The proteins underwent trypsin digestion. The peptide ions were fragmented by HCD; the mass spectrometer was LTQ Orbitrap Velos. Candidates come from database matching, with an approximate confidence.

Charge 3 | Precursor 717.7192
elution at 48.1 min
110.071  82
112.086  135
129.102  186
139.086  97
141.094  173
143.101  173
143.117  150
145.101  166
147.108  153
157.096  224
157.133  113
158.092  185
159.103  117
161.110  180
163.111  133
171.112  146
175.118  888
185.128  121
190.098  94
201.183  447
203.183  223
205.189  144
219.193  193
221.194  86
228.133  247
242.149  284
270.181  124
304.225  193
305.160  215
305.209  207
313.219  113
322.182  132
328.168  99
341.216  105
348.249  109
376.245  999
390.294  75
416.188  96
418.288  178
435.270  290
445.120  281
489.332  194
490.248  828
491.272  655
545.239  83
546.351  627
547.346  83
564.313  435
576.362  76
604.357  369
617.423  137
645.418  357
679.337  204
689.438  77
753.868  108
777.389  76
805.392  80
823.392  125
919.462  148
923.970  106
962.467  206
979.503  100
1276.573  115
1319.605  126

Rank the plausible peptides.
(+304.21)-ALGVAVGGGADGSRDELFR, probability 0.99

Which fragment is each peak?
112.086: imm R-17 | 129.102: internal-GV-28 | 143.117: internal-LG-28 | 157.096: internal-GV | 158.092: y1-17 | 171.112: internal-LG | 175.118: y1 | 228.133: internal-GVA | 270.181: internal-LGV | 305.160: y2-17 | 305.209: tag ion | 322.182: y2 | 341.216: internal-LGVA | 348.249: a1 | 376.245: b1 | 416.188: internal-DGSR | 435.270: y3 | 489.332: b2 | 490.248: y8^2+ | 546.351: b3 | 547.346: b3 isotope | 564.313: y4 | 617.423: a4 | 645.418: b4 | 679.337: y5 | 753.868: y15^2+ | 823.392: y17-17^2+ | 962.467: y8-17 | 979.503: y8 | 1319.605: y13-17

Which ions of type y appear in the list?
y1, y2, y3, y4, y5, y8 and y15.

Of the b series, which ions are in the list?
b1, b2, b3 and b4.

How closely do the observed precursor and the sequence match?
A theoretical m/z of 717.7202 puts the error at -1.4 ppm.